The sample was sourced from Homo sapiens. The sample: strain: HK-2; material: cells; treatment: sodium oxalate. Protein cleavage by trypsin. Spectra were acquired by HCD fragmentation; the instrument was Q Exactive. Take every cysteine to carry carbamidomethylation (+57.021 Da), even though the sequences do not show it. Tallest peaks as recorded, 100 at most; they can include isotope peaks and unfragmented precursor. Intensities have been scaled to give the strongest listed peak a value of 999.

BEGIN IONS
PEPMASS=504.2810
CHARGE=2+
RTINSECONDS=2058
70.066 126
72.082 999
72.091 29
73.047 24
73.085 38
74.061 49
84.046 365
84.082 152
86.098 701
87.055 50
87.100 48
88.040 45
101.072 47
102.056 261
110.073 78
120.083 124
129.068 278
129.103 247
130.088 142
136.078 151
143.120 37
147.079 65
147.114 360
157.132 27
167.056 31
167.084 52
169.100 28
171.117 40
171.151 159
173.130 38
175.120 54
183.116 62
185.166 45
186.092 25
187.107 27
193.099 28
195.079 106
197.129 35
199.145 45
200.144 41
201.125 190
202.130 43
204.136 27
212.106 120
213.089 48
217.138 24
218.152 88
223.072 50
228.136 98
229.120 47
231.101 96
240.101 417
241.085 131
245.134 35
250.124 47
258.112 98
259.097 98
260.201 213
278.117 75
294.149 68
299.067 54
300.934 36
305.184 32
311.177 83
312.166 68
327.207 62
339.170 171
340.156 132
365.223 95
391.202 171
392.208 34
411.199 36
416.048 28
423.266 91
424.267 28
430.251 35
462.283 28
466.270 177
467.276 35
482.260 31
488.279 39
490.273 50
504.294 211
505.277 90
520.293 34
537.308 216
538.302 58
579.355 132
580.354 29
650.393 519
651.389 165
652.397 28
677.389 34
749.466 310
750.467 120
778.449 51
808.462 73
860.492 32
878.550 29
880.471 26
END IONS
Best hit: EEVAITFAK - almost certain
Formula: C46H74N10O15; Error: +13.8 ppm; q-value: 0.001; Observed mass: 1006.547 Da; Peptide ends: one end was not made by the enzyme; Residues the ladder does not order: none
Fragment ions: 147.114 y1; 218.152 y2; 365.223 y3; 466.270 y4; 579.355 y5; 650.393 y6; 749.466 y7; 259.097 b2; 129.103 y1-18; 130.088 y1-17; 201.125 y2-17; 860.492 y8-18; 241.085 b2-18; 340.156 b3-18; 102.056 a1; 231.101 a2; 229.120 int(EV); 72.082 immonium V; 74.061 immonium T; 84.046 immonium E-18; 84.082 immonium K-17; 86.098 immonium L/I; 120.083 immonium F; 73.085 immonium V+i; 87.100 immonium L/I+i; 202.130 y2-17+i; 467.276 y4+i; 580.354 y5+i; 750.467 y7+i